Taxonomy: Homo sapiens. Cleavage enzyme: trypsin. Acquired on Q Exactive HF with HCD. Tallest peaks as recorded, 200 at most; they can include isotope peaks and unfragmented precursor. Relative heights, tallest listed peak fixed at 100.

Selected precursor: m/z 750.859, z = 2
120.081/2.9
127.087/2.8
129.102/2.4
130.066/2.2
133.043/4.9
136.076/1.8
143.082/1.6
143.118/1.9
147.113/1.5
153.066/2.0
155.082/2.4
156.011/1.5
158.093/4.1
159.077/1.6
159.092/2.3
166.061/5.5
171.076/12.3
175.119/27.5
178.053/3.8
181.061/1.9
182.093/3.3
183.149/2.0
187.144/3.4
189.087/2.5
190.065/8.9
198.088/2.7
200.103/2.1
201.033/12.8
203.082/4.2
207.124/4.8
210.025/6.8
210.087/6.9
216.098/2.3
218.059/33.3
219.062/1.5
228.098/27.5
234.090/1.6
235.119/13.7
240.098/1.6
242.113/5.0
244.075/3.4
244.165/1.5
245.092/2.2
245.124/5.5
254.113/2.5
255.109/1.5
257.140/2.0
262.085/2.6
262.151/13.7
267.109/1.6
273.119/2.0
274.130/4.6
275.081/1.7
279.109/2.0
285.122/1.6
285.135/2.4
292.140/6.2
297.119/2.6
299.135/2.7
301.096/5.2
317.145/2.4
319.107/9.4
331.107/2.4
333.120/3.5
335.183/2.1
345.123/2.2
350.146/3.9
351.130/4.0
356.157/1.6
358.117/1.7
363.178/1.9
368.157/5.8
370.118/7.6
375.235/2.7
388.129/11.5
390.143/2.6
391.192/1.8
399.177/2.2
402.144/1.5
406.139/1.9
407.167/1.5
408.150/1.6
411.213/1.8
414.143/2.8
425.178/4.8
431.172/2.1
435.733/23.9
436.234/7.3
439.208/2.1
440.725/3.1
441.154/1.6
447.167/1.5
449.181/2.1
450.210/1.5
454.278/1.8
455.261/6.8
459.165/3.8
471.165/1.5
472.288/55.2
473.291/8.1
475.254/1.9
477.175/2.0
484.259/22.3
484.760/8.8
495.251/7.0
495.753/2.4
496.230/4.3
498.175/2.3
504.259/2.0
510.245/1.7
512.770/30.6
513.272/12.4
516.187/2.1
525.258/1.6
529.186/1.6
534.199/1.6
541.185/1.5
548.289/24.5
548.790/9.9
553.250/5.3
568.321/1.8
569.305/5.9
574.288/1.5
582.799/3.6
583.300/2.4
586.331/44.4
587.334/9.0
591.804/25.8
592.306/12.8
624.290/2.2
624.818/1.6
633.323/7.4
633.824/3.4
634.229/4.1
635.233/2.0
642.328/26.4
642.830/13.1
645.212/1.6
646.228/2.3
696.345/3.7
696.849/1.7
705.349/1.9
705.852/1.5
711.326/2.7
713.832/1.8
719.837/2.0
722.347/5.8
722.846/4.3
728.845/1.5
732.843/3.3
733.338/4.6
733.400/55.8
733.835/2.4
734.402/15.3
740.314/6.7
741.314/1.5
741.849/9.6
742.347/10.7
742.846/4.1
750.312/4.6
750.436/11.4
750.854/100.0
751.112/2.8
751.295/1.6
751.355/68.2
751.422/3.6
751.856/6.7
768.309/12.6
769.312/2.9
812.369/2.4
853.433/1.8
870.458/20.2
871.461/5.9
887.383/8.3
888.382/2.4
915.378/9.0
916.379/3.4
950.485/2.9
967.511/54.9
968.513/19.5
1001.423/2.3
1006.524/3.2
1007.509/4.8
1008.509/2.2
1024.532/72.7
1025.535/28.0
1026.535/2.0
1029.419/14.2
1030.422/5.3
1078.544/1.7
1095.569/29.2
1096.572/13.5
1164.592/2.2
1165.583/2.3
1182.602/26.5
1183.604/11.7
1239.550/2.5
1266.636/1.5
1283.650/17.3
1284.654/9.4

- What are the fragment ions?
  parent++ = 750.85, y9 = 1024.53, parent++ iso1 = 751.36, y6 = 733.40, y4 = 472.29, y8 = 967.51, y5 = 586.33, b2 = 218.06, y9++ = 512.77, y10 = 1095.57, y9 iso1 = 1025.54, y1 = 175.12, y11 = 1182.60, y12++ = 642.33, y11++ = 591.80, y10++ = 548.29, y7++ = 435.73, y8++ = 484.26, y7 = 870.46, y8 iso1 = 968.51, y12 = 1283.65, y6 iso1 = 734.40, b10 = 1029.42, PH internal = 235.12, y2 = 262.15, y10 iso1 = 1096.57, y12++ iso1 = 642.83, y11++ iso1 = 592.31, b8 = 768.31, y9++ iso1 = 513.27, TS-H2O internal = 171.08, y11 iso1 = 1183.60, b4-H2O = 388.13, parent-NH3++ = 742.35, y10++ iso1 = 548.79, parent-H2O++ = 741.85, y12 iso1 = 1284.65, b3 = 319.11, b9 = 915.38, y5 iso1 = 587.33, a2 = 190.07, y8++ iso1 = 484.76, a9 = 887.38, y4 iso1 = 473.29, y12-H2O++ = 633.32, y7++ iso1 = 436.23, y4-NH3 = 455.26, parent++ iso2 = 751.86, a8 = 740.31, GPH internal = 292.14, y7 iso1 = 871.46, y5-NH3 = 569.31, y13++ = 722.35, y2-NH3 = 245.12, b10 iso1 = 1030.42, b3-H2O = 301.10, immonium C(cam) = 133.04, y9-NH3 = 1007.51, PH-CO internal = 207.12, PHFN internal = 496.23, y13++ iso1 = 722.85, y1-NH3 = 158.09, parent-NH3++ iso1 = 742.85, b5-H2O = 459.17, y11-H2O++ = 582.80, b9 iso1 = 916.38, y12-H2O++ iso1 = 633.82, C[Carbamidomethyl]T-H2O internal = 244.08, y9-H2O = 1006.52, b8 iso1 = 769.31, immonium F = 120.08, y8-NH3 = 950.49, GP-CO internal = 127.09, y3 = 375.24, SAG-H2O internal = 198.09, C[Carbamidomethyl]T internal = 262.09, b12 = 1239.55, TS internal = 189.09, HF internal = 285.14, y11-H2O++ iso1 = 583.30, GP internal = 155.08, TSAG internal = 317.15, a9 iso1 = 888.38, a10 = 1001.42, y11-NH3 = 1165.58, SAG internal = 216.10, HFN internal = 399.18, y9-NH3 iso1 = 1008.51, y11-H2O = 1164.59, b6-H2O = 516.19, a5 = 449.18, GPHF internal = 439.21, b5 = 477.18, HF-CO internal = 257.14, y9-NH3++ = 504.26, y9 iso2 = 1026.54, b4 = 406.14, y8-H2O++ = 475.25, AGPH internal = 363.18, y7-NH3 = 853.43, y4-H2O = 454.28, y5-H2O = 568.32, y13-NH3++ = 713.83, y10-NH3 = 1078.54, SA internal = 159.08, b6 = 534.20, C[Carbamidomethyl]T-CO internal = 234.09, a8 iso1 = 741.31, b2 iso1 = 219.06

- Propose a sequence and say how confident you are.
  GC[Carbamidomethyl]TSAGPHFNPLSR - very high, 99%

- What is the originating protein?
  Superoxide dismutase [Cu-Zn] (SOD1, P00441), residues 57 to 70.

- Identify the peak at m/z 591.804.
  The signal at m/z 591.804 is annotated y11++: the last 11 residues (SAGPHFNPLSR), charge 2+.

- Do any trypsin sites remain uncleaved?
  The peptide contains none.

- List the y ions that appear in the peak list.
  y1, y2, y3, y4, y5, y6, y7, y8, y9, y10, y11, y12 and y13.